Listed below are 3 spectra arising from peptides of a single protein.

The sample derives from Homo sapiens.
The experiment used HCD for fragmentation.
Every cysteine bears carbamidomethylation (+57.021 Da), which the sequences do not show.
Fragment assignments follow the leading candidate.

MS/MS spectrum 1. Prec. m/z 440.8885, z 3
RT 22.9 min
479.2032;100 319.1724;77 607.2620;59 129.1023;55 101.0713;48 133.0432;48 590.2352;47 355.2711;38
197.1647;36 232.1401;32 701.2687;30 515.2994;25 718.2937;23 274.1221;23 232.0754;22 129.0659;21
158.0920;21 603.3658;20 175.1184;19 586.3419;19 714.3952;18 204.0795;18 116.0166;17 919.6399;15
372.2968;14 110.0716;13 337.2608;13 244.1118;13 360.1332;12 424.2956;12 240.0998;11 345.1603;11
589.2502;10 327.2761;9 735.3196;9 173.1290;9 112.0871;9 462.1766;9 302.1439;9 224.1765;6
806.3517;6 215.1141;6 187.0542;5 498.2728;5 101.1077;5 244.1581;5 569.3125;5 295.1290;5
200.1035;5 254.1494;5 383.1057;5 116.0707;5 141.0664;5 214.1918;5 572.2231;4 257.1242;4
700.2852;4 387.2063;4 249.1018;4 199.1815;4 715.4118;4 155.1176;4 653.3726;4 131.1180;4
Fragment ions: 175.1184 y1 +R, 232.1401 y2 +G, 319.1724 y3 +S, 479.2032 y4 +C, 607.2620 y5 +Q, 735.3196 y6 +Q, 806.3517 y7 +A, 355.2711 b3 +KII, 515.2994 b4 +C, 586.3419 b5 +A, 714.3952 b6 +Q, 158.0920 y1-NH3, 215.1141 y2-NH3, 302.1439 y3-NH3, 462.1766 y4-NH3, 589.2502 y5-H2O, 590.2352 y5-NH3, 295.1290 y5-H2O 2+, 718.2937 y6-NH3, 224.1765 b2-H2O, 337.2608 b3-H2O, 498.2728 b4-NH3, 569.3125 b5-NH3, 101.1077 a1, 214.1918 a2, 327.2761 a3, 200.1035 internal-AQ, 204.0795 internal-CA-CO, 232.0754 internal-CA, 257.1242 internal-QQ, 274.1221 internal-IC, 345.1603 internal-ICA, 360.1332 internal-CAQ, 387.2063 internal-IIC, 101.0713 imm(Q), 112.0871 imm(R-NH3), 133.0432 imm(C(cam))
Candidates, best first:
- KIICAQQCSGR, firm, 99%

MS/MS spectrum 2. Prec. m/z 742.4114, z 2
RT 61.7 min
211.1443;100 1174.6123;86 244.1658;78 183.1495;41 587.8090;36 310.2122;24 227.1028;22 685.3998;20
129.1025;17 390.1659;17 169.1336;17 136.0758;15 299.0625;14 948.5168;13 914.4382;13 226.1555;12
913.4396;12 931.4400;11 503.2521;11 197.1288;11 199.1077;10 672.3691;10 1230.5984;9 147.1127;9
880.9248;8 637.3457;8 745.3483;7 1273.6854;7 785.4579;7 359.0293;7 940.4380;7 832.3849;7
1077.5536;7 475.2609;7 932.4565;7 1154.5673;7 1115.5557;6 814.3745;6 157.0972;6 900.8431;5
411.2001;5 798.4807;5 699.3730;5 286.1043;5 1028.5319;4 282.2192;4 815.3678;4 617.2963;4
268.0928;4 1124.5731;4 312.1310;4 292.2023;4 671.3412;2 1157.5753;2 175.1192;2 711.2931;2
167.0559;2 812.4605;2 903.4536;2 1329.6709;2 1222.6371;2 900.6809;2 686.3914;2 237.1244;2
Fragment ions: 147.1127 y1 +K, 244.1658 y2 +P, 672.3691 y6, 785.4579 y7 +I, 948.5168 y8 +Y, 1077.5536 y9 +E, 1174.6123 y10 +P, 587.8090 y10 2+, 1273.6854 y11 +V, 637.3457 y11 2+, 211.1443 b2 +LP, 310.2122 b3 +V, 699.3730 b6 +PEY, 812.4605 b7 +I, 129.1025 y1-H2O, 226.1555 y2-H2O, 1157.5753 y10-NH3, 292.2023 b3-H2O, 1124.5731 b10-NH3, 1222.6371 b11-H2O, 183.1495 a2, 282.2192 a3, 169.1336 internal-PV-CO, 197.1288 internal-PV, 199.1077 internal-PE-CO, 227.1028 internal-PE, 390.1659 internal-PEY, 503.2521 internal-PEYI, 617.2963 internal-PEYIN, 745.3483 internal-PEYINQ, 136.0758 imm(Y)
Candidates, best first:
- LPVPEYINQSVPK, firm, 99%

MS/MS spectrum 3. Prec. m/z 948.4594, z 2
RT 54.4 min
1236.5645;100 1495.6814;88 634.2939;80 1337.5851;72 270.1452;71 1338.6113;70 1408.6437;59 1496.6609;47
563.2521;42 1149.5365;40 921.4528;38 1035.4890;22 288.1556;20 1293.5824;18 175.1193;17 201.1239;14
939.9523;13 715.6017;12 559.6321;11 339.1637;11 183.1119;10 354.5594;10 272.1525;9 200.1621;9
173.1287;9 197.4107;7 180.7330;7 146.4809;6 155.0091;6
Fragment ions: 175.1193 y1 +R, 563.2521 y4 +CID, 634.2939 y5 +A, 921.4528 y8 +STV, 1035.4890 y9 +N, 1149.5365 y10 +N, 1236.5645 y11 +S, 1408.6437 y13 +AT, 1495.6814 y14 +S, 201.1239 b2 +LS, 288.1556 b3 +S, 183.1119 b2-H2O, 270.1452 b3-H2O, 173.1287 a2, 939.9523 precursor-NH3 2+
Candidates, best first:
- LSSLSATSNNSTVACIDR, firm, 99%

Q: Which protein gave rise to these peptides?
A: Epidermal growth factor receptor (EGFR, P00533).

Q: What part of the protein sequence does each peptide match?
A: KIICAQQCSGR (212-222), LSSLSATSNNSTVACIDR (1035-1052), LPVPEYINQSVPK (1087-1099).

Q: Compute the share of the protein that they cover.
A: They account for 42 of the protein's 1210 residues (3%).